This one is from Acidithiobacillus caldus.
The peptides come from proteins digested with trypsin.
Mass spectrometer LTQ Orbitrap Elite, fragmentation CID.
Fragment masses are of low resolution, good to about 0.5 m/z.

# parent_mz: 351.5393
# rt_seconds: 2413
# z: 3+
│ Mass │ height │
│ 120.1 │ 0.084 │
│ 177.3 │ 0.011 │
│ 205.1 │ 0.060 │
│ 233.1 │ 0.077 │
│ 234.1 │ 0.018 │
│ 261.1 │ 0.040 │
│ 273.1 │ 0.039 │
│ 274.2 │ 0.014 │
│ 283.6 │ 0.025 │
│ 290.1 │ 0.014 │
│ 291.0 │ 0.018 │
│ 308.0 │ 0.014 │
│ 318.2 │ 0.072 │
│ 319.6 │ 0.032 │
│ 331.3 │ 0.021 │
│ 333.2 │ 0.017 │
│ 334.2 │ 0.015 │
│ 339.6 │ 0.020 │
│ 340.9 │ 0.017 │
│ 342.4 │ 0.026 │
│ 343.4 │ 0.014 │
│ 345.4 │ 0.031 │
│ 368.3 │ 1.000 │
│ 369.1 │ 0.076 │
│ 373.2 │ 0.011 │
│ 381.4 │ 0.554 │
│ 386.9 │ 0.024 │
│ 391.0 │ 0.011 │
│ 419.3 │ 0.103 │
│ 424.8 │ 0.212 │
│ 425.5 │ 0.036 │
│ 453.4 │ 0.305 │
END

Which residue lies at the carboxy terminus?
It is arginine (R).

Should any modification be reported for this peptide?
No, nothing to report.

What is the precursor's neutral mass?
The expression (m/z − 1.00728) × 3 evaluates to 1051.596 Da.

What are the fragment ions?
368.3 -> y7^2 | 424.8 -> y8^2 +I | 453.4 -> y9^2 +G | 205.1 -> b2 +FG | 318.2 -> b3 +I | 381.4 -> b8-18^2 | 120.1 -> immonium F

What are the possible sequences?
1. FGIPGAHVVR: very high, 99%

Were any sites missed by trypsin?
Zero missed sites.